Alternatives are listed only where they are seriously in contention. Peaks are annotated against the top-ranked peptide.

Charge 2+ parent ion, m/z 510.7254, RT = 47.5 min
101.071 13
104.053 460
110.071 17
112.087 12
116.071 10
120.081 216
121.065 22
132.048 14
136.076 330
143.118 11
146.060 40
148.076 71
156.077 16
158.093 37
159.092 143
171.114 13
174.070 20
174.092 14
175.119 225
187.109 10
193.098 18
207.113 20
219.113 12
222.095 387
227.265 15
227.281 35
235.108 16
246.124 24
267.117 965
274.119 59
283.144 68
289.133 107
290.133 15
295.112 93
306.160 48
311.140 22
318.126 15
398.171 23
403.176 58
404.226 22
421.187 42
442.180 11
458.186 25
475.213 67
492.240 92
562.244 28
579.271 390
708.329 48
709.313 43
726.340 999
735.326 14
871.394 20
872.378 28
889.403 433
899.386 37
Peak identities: {"175.119": "y1", "306.160": "y2", "492.240": "y3", "579.271": "y4", "726.340": "y5", "889.403": "y6", "295.112": "b2", "442.180": "b3", "158.093": "y1-NH3", "289.133": "y2-NH3", "475.213": "y3-NH3", "562.244": "y4-NH3", "708.329": "y5-H2O", "709.313": "y5-NH3", "871.394": "y6-H2O", "872.378": "y6-NH3", "267.117": "a2", "207.113": "int FS-CO", "235.108": "int FS", "246.124": "int SW-CO", "274.119": "int SW", "283.144": "int YF-CO", "290.133": "int WM-CO", "311.140": "int YF", "318.126": "int WM", "398.171": "int YFS", "403.176": "int FSW-H2O", "421.187": "int FSW", "104.053": "imm. M", "112.087": "imm. R-NH3", "120.081": "imm. F", "136.076": "imm. Y", "159.092": "imm. W"}
What it could be:
#1 MYFSWMR	99%
Modifications: none | Precursor error: +0.5 ppm | Explained intensity: 86% | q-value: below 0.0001

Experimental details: The digestion used trypsin. The fragments were produced by HCD.